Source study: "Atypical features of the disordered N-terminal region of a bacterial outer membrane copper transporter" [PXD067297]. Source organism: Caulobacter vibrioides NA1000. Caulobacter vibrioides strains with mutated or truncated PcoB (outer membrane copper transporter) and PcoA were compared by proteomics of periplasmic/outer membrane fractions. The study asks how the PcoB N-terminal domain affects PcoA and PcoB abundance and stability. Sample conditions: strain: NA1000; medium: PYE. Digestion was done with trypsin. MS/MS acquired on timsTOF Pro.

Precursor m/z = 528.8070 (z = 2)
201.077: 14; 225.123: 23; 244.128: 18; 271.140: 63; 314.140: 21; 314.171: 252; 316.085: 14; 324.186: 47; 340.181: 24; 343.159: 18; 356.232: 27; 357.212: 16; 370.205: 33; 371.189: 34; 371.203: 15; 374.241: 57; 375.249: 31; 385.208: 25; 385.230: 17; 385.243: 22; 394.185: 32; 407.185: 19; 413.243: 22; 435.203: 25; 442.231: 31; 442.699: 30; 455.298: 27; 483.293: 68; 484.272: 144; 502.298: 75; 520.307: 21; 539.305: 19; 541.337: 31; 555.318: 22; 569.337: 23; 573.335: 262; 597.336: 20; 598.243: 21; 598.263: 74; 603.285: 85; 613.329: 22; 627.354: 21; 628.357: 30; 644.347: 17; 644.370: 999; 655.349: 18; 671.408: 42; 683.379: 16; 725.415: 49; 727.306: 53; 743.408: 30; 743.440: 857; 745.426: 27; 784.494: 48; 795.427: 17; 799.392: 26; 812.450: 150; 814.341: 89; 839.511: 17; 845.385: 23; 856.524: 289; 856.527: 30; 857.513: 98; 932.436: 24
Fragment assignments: y3 at 374.24; y4 at 502.30; y5 at 573.34; y6 at 644.37; y7 at 743.44; y8 at 856.52; b3 at 314.17; b4 at 413.24; b5 at 484.27; b6 at 555.32; b7 at 683.38; y2-NH3 at 244.13; y3-NH3 at 357.21; y6-NH3 at 627.35; y8-NH3 at 839.51; a4 at 385.24; int. AAQ at 271.14; int. VAAQ at 370.21
Call: AEIVAAQLNK
Estimated probability: 0.99
Chemical formula: C46H81N13O15
Monoisotopic mass: 1055.5975 Da
Precursor mass error: +1.8 ppm
Explained intensity: 66%
Backbone bonds with an ion: 6 of 9
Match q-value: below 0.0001
From protein: ABC-type transporter, permease component (CCNA_02172, A0A0H3C964)
Organism: Caulobacter vibrioides
Measured neutral mass: 1055.599 Da